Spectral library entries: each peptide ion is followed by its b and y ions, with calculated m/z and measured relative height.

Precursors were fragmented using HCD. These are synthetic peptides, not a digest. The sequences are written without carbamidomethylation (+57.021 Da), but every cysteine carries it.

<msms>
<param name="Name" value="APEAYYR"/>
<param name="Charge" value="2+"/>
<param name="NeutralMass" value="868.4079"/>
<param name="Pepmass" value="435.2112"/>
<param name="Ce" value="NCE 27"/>
<x>169.097 175.119 298.140 338.182 369.177 399.693 501.246 572.283 701.325 798.378</x>
<rel_int>0.113 0.032 0.066 0.044 0.013 1.000 0.101 0.356 0.458 0.082</rel_int>
<ion>"b2" "y1" "b3" "y2" "b4" "y6^2" "y3" "y4" "y5" "y6"</ion>
</msms>

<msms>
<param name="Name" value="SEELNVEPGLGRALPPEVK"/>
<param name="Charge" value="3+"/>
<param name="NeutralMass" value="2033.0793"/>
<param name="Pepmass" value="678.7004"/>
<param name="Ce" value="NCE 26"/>
<x>147.113 217.082 246.181 346.124 459.209 569.329 573.251 617.369 681.891 731.425 788.446 844.988 909.510 1233.731</x>
<rel_int>0.090 0.493 0.075 0.453 0.106 0.140 0.043 0.679 0.923 0.543 1.000 0.541 0.472 0.030</rel_int>
<ion>"y1" "b2" "y2" "b3" "b4" "y5" "b5" "y12^2" "y13^2" "y14^2" "y15^2" "y16^2" "y17^2" "y12"</ion>
</msms>

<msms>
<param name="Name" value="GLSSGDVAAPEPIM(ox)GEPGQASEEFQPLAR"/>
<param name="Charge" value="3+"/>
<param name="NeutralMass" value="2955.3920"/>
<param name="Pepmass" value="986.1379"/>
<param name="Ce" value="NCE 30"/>
<x>171.113 175.119 246.156 258.145 456.293 517.225 584.352 687.331 715.357 731.420 758.368 860.462 984.463 986.975 989.505 1076.537 1100.023 1147.574 1429.707</x>
<rel_int>0.077 0.321 0.084 0.102 1.000 0.093 0.256 0.078 0.405 0.409 0.370 0.351 0.135 0.907 0.306 0.582 0.097 0.492 0.914</rel_int>
<ion>"b2" "y1" "y2" "b3" "y4" "b6" "y5" "b8" "y13^2" "y6" "b9" "y7" "b11" "y18^2" "y8" "y9" "y20^2" "y10" "y13"</ion>
</msms>

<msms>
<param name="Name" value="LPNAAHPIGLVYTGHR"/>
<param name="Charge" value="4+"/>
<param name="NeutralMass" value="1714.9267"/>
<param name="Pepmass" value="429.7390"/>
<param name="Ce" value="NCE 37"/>
<x>156.593 175.119 185.103 211.144 235.627 302.664 312.178 317.159 325.187 351.190 366.693 369.199 396.224 407.732 436.243 467.261 470.247 492.785 556.814 604.320 633.310 674.375 701.373 732.379 814.457 845.463 871.478 902.484 984.562 1015.568 1083.631 1112.621 1249.680</x>
<rel_int>0.074 0.587 0.053 0.161 0.103 0.030 0.173 0.046 0.014 0.097 0.014 0.695 0.024 0.015 0.231 0.035 1.000 0.013 0.015 0.186 0.706 0.011 0.037 0.186 0.009 0.053 0.225 0.274 0.044 0.059 0.015 0.195 0.008</rel_int>
<ion>"y2^2" "y1" "y3^2" "b2" "y4^2" "b6^2" "y2" "y5^2" "b3" "b7^2" "y6^2" "y3" "b4" "b8^2" "b9^2" "b5" "y4" "b10^2" "y10^2" "b6" "y5" "b13^2" "b7" "y6" "b8" "y7" "b9" "y8" "b10" "y9" "b11" "y10" "y11"</ion>
</msms>

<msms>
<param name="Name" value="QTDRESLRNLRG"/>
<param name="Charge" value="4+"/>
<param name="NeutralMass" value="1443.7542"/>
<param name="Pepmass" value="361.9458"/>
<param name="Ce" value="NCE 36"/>
<x>230.114 232.140 308.188 345.224 364.730 367.548 405.214 405.890 408.246 439.573 459.267 472.767 607.318 830.400</x>
<rel_int>0.036 0.233 0.161 0.431 0.370 0.603 0.071 0.749 0.803 0.344 1.000 0.668 0.096 0.042</rel_int>
<ion>"b2" "y2" "y5^2" "y3" "y6^2" "y9^3" "b10^3" "y10^3" "y7^2" "y11^3" "y4" "y8^2" "b10^2" "b7"</ion>
</msms>

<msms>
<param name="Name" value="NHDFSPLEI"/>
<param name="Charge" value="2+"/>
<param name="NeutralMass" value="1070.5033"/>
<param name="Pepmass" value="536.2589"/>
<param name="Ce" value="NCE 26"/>
<x>132.102 252.109 261.145 301.122 349.648 367.136 374.229 406.190 470.712 471.281 514.204 601.237 698.289 811.373 940.416</x>
<rel_int>0.388 0.088 0.173 0.023 0.487 0.061 0.010 0.101 0.171 0.082 0.132 0.771 0.062 1.000 0.674</rel_int>
<ion>"y1" "b2" "y2" "b5^2" "b6^2" "b3" "y3" "b7^2" "b8^2" "y4" "b4" "b5" "b6" "b7" "b8"</ion>
</msms>

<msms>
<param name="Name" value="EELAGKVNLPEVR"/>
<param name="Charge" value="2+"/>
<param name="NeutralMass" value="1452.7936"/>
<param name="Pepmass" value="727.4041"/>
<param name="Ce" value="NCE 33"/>
<x>175.119 259.092 274.187 372.177 403.230 443.214 477.790 500.283 506.301 541.819 598.362 613.367 628.330 662.883 727.398 727.410 826.478 841.441 954.573 1011.595 1082.632 1180.621 1195.716 1279.689</x>
<rel_int>0.076 0.313 0.198 0.135 0.012 0.034 0.037 0.233 0.071 0.095 0.114 0.083 0.017 0.029 1.000 1.000 0.403 0.017 0.097 0.330 0.229 0.013 0.053 0.006</rel_int>
<ion>"y1" "b2" "y2" "b3" "y3" "b4" "y8^2" "y4" "y9^2" "y10^2" "y11^2" "y5" "b6" "y12^2" "b7" "y6" "y7" "b8" "y8" "y9" "y10" "b11" "y11" "b12"</ion>
</msms>

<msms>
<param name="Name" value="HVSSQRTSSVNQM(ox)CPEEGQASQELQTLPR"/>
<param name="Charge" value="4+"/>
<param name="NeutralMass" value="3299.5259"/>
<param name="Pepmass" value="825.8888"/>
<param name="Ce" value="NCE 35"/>
<x>175.119 237.135 272.172 385.256 486.303 486.897 535.273 539.257 592.294 614.362 656.324 727.446 729.841 809.857 856.489 922.904 984.547 987.426 1015.936 1071.579 1142.616 1183.581 1311.640 1327.696 1458.675</x>
<rel_int>0.482 0.643 1.000 0.170 0.315 0.077 0.208 0.069 0.180 0.420 0.414 0.435 0.190 0.282 0.470 0.150 0.151 0.099 0.090 0.442 0.282 0.089 0.107 0.112 0.072</rel_int>
<ion>"y1" "b2" "y2" "y3" "y4" "b13^3" "b10^2" "b5" "b11^2" "y5" "b12^2" "y6" "b13^2" "b14^2" "y7" "b16^2" "y8" "b17^2" "b18^2" "y9" "y10" "b11" "b12" "y12" "b13"</ion>
</msms>

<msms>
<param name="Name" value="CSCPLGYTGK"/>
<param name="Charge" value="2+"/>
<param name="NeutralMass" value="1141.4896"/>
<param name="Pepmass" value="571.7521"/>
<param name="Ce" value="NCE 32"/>
<x>147.113 204.134 248.070 305.182 368.205 408.101 448.221 468.245 505.153 525.267 638.351 675.259 735.404 895.434 982.466</x>
<rel_int>0.072 0.143 0.251 0.206 0.087 0.259 0.127 0.079 0.010 0.312 0.122 0.012 1.000 0.320 0.119</rel_int>
<ion>"y1" "y2" "b2" "y3" "y7^2" "b3" "y8^2" "y4" "b4" "y5" "y6" "b6" "y7" "y8" "y9"</ion>
</msms>

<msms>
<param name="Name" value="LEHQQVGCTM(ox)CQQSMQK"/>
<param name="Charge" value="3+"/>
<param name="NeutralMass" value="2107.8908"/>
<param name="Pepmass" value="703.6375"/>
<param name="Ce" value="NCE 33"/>
<x>147.113 275.171 380.193 406.212 455.199 493.244 508.251 621.302 636.310 735.378 749.361 792.400 909.392 952.431 1053.478 1056.427 1200.514</x>
<rel_int>0.497 0.279 0.238 0.268 0.181 0.805 0.234 0.345 0.630 0.783 0.346 0.384 1.000 0.240 0.117 0.259 0.137</rel_int>
<ion>"y1" "y2" "b3" "y3" "y7^2" "y4" "b4" "y5" "b5" "b6" "y6" "b7" "y7" "b8" "b9" "y8" "b10"</ion>
</msms>

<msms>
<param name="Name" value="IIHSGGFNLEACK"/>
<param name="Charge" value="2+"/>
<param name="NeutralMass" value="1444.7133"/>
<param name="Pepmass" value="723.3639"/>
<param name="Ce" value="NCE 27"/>
<x>147.113 307.143 364.234 378.181 451.266 507.223 610.280 666.822 939.505 995.461 1068.547 1082.494 1139.584 1219.552</x>
<rel_int>0.037 0.067 0.183 0.064 0.056 0.035 1.000 0.139 0.042 0.145 0.037 0.310 0.038 0.096</rel_int>
<ion>"y1" "y2" "b3" "y3" "b4" "y4" "y11^2" "y12^2" "b9" "y9" "b10" "y10" "b11" "y11"</ion>
</msms>

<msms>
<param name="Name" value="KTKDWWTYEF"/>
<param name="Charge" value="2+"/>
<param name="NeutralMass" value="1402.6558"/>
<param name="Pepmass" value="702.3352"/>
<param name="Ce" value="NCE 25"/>
<x>166.086 230.150 295.129 358.245 423.219 458.192 473.272 473.743 555.274 559.240 619.796 659.351 745.319 845.430 931.398 946.478 1109.542 1174.520 1238.584 1275.568</x>
<rel_int>0.320 0.067 0.267 0.072 0.010 0.168 0.152 0.045 0.230 0.091 1.000 0.204 0.096 0.353 0.065 0.437 0.624 0.054 0.221 0.113</rel_int>
<ion>"y1" "b2" "y2" "b3" "b6^2" "y3" "b4" "b7^2" "b8^2" "y4" "b9^2" "b5" "y5" "b6" "y6" "b7" "b8" "y8" "b9" "y9"</ion>
</msms>

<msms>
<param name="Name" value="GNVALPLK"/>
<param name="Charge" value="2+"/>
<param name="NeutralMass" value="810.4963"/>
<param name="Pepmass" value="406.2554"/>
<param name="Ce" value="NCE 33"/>
<x>147.113 172.072 260.197 271.140 320.723 342.177 357.250 455.261 470.334 541.371 552.314 640.439</x>
<rel_int>0.245 0.577 0.100 0.094 0.012 0.013 1.000 0.008 0.449 0.441 0.006 0.166</rel_int>
<ion>"y1" "b2" "y2" "b3" "y6^2" "b4" "y3" "b5" "y4" "y5" "b6" "y6"</ion>
</msms>

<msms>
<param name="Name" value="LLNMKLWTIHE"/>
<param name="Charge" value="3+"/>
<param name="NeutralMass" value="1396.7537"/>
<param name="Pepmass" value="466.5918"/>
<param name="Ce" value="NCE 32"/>
<x>148.060 227.175 285.119 341.218 343.169 398.203 463.758 472.259 499.251 529.279 586.300 600.354 642.842 685.330 713.438 798.414 926.509 1000.565 1057.550 1171.593</x>
<rel_int>0.046 0.176 1.000 0.041 0.008 0.132 0.155 0.010 0.217 0.080 0.259 0.067 0.141 0.342 0.019 0.344 0.199 0.043 0.052 0.009</rel_int>
<ion>"y1" "b2" "y2" "b3" "y5^2" "y3" "y7^2" "b4" "y4" "y8^2" "y9^2" "b5" "y10^2" "y5" "b6" "y6" "y7" "b8" "y8" "y9"</ion>
</msms>